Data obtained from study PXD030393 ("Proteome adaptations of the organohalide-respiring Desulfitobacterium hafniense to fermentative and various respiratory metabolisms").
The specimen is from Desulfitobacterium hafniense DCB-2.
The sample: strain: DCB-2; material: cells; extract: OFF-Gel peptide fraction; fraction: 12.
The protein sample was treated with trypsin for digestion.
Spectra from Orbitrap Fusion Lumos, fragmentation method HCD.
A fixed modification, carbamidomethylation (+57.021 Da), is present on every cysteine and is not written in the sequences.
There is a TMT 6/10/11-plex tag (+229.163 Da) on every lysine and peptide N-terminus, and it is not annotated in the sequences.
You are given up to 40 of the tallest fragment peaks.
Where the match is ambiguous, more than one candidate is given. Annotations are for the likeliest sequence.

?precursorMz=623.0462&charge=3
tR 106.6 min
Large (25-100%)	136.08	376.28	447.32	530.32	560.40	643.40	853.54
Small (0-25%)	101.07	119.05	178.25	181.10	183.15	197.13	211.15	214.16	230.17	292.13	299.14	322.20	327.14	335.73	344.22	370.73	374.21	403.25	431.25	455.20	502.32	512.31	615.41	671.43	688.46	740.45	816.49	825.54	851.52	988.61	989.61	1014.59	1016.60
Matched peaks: imm(Q) at 101.07, imm(Y) at 136.08, internal IP-CO at 183.15, internal IP at 211.15, whole tag at 230.17, internal YQ at 292.13, internal YY-CO at 299.14, internal YY at 327.14, b1 at 344.22, internal PIY at 374.21, y1 at 376.28, a2 at 403.25, b2 at 431.25, y2 at 447.32, internal YYQ at 455.20, a3 at 502.32, b3-H2O at 512.31, b3 at 530.32, y3 at 560.40, a4 at 615.41, b4 at 643.40, y4-NH3 at 671.43, y4 at 688.46, b5 at 740.45, a6 at 825.54, y5 at 851.52, b6 at 853.54, a7 at 988.61, a7+i at 989.61, y6 at 1014.59, b7 at 1016.60
Suggested sequence: NSVIPIYYQLAK, confident
Modified residues: only the fixed ones
Theoretical neutral mass: 1866.1021 Da
Matched intensity: 95%
Cleavages seen: 11 of 11
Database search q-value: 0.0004
Protein: Transcriptional regulator, GntR family (Dhaf_2930, B8FYN0)
Protein's organism: Desulfitobacterium hafniense
Neutral mass: 1866.117 Da
Residues the ladder does not order: none